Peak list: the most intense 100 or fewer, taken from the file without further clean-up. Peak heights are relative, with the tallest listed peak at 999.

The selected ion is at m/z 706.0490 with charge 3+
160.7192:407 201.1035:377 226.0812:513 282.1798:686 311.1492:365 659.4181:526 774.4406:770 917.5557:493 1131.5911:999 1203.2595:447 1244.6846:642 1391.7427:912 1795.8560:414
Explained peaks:
mz,ion
226.0812,b2-H2O
282.1798,internal PAI
659.4181,y6
774.4406,y7
1131.5911,y10
1244.6846,y11
1391.7427,y12
Candidate sequences:
* ENSPAIIFIDEIDAIATKR 90%
Mods: none
Intensity explained: 67%
Cleavages seen: 5 of 18
Source protein: 26S proteasome regulatory subunit 6B homolog (ASPBRDRAFT_51768, A0A1L9UWL8)
Position in protein: 257-275
Organism: Aspergillus brasiliensis
Precursor neutral mass: 2115.125 Da
Residues whose order the peaks leave open: E1-I7, D10-I12, A14-R19

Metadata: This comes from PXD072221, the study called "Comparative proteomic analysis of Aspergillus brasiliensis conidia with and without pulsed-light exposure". The biological material was derived from Aspergillus brasiliensis CBS 101740. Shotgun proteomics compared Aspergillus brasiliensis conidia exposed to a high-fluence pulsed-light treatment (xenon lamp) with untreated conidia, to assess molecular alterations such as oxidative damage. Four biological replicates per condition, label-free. Sample details: strain: CBS 101740; material: conidia; treatment: untreated control; dose: 0 J/cm2. The enzyme used for digestion was trypsin. The mass spectrometer was Q Exactive HF.